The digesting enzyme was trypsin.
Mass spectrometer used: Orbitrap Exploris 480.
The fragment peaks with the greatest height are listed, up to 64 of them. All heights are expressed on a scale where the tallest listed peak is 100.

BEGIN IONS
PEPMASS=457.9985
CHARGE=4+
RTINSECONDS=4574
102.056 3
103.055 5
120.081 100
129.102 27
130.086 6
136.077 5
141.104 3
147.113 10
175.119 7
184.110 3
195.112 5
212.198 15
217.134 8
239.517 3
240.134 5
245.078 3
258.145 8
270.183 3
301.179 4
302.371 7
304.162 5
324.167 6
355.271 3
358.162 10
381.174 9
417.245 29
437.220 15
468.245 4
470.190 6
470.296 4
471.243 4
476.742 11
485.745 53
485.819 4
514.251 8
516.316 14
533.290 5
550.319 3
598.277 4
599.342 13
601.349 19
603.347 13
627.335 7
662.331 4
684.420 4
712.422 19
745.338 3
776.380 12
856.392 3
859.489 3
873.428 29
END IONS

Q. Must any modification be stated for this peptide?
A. No reportable modification.

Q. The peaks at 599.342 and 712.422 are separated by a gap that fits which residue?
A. The residue mass of leucine or isoleucine (L/I) is 113.084, which matches the gap of 113.080.

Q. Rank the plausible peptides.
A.
#1 IKIDELFPPNEEKEK: high

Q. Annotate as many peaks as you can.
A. imm(E) 102.056, imm(F) 120.081, y1-18 129.102, y1-17 130.086, y1 147.113, int. PP 195.112, int. DE 245.078, y2-18 258.145, y8(3+) 324.167, b3 355.271, int. IDE 358.162, y7(2+) 437.220, int. PNEE 470.190, b4 470.296, int. IDEL 471.243, y8-18(2+) 476.742, y8(2+) 485.745, y4 533.290, b5 599.342, y5 662.331, b6 712.422, y6 776.380, b7 859.489, y7 873.428

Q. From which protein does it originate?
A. Lon protease homolog, mitochondrial (PIM1, P36775), residues 278 to 292.

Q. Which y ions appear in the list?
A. y1, y4, y5, y6, y7 and y8.